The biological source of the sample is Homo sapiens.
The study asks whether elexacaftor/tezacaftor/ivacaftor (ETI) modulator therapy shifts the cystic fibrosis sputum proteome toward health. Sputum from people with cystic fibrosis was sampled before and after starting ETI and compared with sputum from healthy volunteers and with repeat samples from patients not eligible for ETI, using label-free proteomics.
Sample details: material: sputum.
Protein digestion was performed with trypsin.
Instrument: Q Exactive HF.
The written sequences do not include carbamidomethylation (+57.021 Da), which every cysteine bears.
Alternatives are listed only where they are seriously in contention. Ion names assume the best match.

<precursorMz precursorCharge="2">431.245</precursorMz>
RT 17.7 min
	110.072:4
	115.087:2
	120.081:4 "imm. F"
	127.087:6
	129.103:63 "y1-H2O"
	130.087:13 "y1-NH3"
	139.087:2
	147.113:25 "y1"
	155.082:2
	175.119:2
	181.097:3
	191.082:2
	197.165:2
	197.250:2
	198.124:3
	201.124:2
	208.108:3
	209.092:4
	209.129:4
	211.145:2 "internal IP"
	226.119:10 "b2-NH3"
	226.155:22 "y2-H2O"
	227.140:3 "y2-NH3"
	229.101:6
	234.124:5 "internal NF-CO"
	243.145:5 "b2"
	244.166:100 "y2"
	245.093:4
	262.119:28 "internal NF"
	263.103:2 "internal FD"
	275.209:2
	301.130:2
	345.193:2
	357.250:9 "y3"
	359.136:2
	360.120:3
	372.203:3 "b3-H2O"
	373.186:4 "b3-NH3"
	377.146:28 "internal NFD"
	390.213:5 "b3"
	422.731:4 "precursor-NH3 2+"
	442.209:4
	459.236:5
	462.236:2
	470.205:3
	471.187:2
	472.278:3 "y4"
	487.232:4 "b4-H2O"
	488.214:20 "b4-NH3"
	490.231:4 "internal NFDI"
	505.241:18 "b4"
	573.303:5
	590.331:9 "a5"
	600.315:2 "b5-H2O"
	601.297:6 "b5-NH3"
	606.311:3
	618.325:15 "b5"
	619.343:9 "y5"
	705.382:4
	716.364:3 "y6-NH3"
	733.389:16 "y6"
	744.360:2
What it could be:
  KNFDIPK: very strong
Monoisotopic mass: 860.4756 Da
Backbone bonds with an ion: 6 of 6
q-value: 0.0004
Protein: Prolactin-inducible protein (PIP, P12273)
Species: Homo sapiens
Precursor neutral mass: 860.475 Da
Peptide ends: one end was not made by the enzyme